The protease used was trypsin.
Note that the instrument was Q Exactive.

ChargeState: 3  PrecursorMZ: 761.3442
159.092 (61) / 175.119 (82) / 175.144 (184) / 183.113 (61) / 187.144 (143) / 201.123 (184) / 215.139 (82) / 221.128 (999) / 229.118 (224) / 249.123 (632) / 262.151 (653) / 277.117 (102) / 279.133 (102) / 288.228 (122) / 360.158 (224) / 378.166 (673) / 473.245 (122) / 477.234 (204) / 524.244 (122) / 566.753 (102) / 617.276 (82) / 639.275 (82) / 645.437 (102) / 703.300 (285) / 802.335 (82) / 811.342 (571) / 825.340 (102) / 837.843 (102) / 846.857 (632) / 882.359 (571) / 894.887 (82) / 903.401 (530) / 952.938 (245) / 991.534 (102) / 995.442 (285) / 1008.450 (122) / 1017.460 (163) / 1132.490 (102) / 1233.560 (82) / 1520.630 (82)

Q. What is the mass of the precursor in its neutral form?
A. It comes to 2281.011 Da, via (m/z − 1.00728) × 3.

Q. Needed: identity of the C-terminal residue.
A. Arginine, symbol R.

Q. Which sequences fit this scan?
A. TFEVLATN(deam)GDTHLGGEDFDSR
Certainty: secure, 98%

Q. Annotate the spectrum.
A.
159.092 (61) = ? / 175.119 (82) = y(1) / 175.144 (184) = ? / 183.113 (61) = ? / 187.144 (143) = ? / 201.123 (184) = internal EV-CO / 215.139 (82) = ? / 221.128 (999) = a(2) / 229.118 (224) = internal EV / 249.123 (632) = b(2) / 262.151 (653) = y(2) / 277.117 (102) = internal FE / 279.133 (102) = ? / 288.228 (122) = ? / 360.158 (224) = b(3)-H2O / 378.166 (673) = b(3) / 473.245 (122) = ? / 477.234 (204) = b(4) / 524.244 (122) = y(4) / 566.753 (102) = y(10)++ / 617.276 (82) = y(11)++ / 639.275 (82) = y(5) / 645.437 (102) = ? / 703.300 (285) = y(13)++ / 802.335 (82) = y(15)-H2O++ / 811.342 (571) = y(15)++ / 825.340 (102) = y(7) / 837.843 (102) = y(16)-H2O++ / 846.857 (632) = y(16)++ / 882.359 (571) = y(8) / 894.887 (82) = y(17)-NH3++ / 903.401 (530) = y(17)++ / 952.938 (245) = y(18)++ / 991.534 (102) = ? / 995.442 (285) = y(9) / 1008.450 (122) = y(19)-H2O++ / 1017.460 (163) = y(19)++ / 1132.490 (102) = y(10) / 1233.560 (82) = y(11) / 1520.630 (82) = y(14)

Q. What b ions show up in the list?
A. b2, b3 and b4.

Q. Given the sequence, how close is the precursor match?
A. The calculated m/z comes out at 761.3451, for an error of -1.2 ppm.